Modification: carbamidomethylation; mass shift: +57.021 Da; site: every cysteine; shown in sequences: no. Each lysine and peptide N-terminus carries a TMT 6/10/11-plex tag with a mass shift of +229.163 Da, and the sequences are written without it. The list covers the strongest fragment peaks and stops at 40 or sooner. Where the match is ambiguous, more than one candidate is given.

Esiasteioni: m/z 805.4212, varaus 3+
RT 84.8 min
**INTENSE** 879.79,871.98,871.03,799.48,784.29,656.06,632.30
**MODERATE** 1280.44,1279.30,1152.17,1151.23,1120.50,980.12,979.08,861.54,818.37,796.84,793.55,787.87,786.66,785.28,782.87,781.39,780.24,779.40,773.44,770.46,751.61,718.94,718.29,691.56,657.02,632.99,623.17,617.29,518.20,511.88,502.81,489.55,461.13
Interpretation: TPLDQHTLQGDQAYVETIR (very strong, 99%)
Monoisotopic mass: 2413.2440 Da | Backbone bonds with an ion: 10 of 18 | Protein match: Protein sel-1 homolog 3 (Sel1l3, Q80TS8) | Protein positions: 646-664 | Measured neutral mass: 2413.242 Da
Peaks accounted for:
* 518.20 = y4
* 617.29 = y5
* 979.08 = y8
* 1151.23 = y10
* 1279.30 = y11
* 879.79 = y15++
* 656.06 = b4
* 784.29 = b5
* 461.13 = b6++
* 511.88 = b7++
* 632.30 = b9++
* 718.29 = b11++
* 1120.50 = b18++
* 623.17 = b9-H2O++
* 773.44 = b12-H2O++
* 799.48 = p-H2O+++
* 657.02 = b4 M+1
* 1152.17 = y10 M+1
* 1280.44 = y11 M+1

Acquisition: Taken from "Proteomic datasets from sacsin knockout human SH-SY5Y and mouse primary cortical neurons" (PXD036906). Sample from Mus musculus. Digestion protease: trypsin. Ions fragmented via CID. Low-resolution MS/MS; allow 0.5 m/z on fragment masses.